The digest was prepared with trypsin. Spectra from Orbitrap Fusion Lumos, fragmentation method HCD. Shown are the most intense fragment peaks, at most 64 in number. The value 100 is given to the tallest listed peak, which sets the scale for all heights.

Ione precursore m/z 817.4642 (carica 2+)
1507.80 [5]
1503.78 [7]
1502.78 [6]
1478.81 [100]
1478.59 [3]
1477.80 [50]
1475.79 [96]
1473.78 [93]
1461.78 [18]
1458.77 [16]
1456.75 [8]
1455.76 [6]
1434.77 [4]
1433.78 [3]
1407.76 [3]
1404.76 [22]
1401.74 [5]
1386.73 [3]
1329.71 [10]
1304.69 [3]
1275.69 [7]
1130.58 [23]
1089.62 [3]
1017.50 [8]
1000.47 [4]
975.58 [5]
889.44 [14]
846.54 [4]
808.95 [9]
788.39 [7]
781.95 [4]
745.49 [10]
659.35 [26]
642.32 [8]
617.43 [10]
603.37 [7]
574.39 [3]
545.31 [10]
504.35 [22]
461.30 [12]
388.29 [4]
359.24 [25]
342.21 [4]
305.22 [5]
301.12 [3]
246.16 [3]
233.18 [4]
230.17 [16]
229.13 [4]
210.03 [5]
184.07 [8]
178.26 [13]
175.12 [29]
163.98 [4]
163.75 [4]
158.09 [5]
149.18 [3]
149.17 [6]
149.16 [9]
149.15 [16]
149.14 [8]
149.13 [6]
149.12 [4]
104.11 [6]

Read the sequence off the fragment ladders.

The precursor m/z of 817.4642 at charge 2+ translates to a neutral mass of 1632.914 Da.

We read the y series from the C-terminus, starting from water plus a proton (19.018):
y1 175.12: +156.10 = R
y2 246.16: +71.04 = A
y3 359.24: +113.08 = L/I
y 545.31: +186.07 = possibly W, or A + D, or E + G (order not shown)
y 659.35: +114.04 = N
y 788.39: +129.04 = E
y 889.44: +101.05 = T
y 1017.50: +128.06 = Q
y 1130.58: +113.08 = L/I
MH+ - last y ion: 503.34 = possibly A + K(+304.21) (order not shown)

b ions in order from the N-terminus, measured from a proton (1.007):
b2 504.35: +503.34 = possibly A + K(+304.21) (order not shown)
b3 617.43: +113.08 = L/I
b4 745.49: +128.06 = Q
b5 846.54: +101.05 = T
b6 975.58: +129.04 = E
b7 1089.62: +114.04 = N
b 1275.69: +186.07 = possibly W, or A + D, or E + G (order not shown)
From the final b ion to the whole peptide (MH+ minus water): 340.22 = a gap that this step does not resolve

Putting the steps together: [503.34]LQTEN[186.07]LAR. This is not a full sequence. Mass does not tell L from I, so L stands for either.

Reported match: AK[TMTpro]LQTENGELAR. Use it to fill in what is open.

503.34 Da is AK[TMTpro], whose residues add up to 503.339.
186.07 Da is GE, whose residues add up to 186.064.
Calculated mass 1632.912 Da; observed 1632.914 Da.

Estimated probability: 99%
Peak identities:
175.12,y1
246.16,y2
359.24,y3
545.31,y5
659.35,y6
788.39,y7
889.44,y8
1017.50,y9
1130.58,y10
781.95,y11++
504.35,b2
617.43,b3
745.49,b4
846.54,b5
975.58,b6
1089.62,b7
1275.69,b9
158.09,y1-NH3
229.13,y2-NH3
342.21,y3-NH3
642.32,y6-NH3
1000.47,y9-NH3
808.95,precursor-NH3++
301.12,int ENG
305.22,tag ion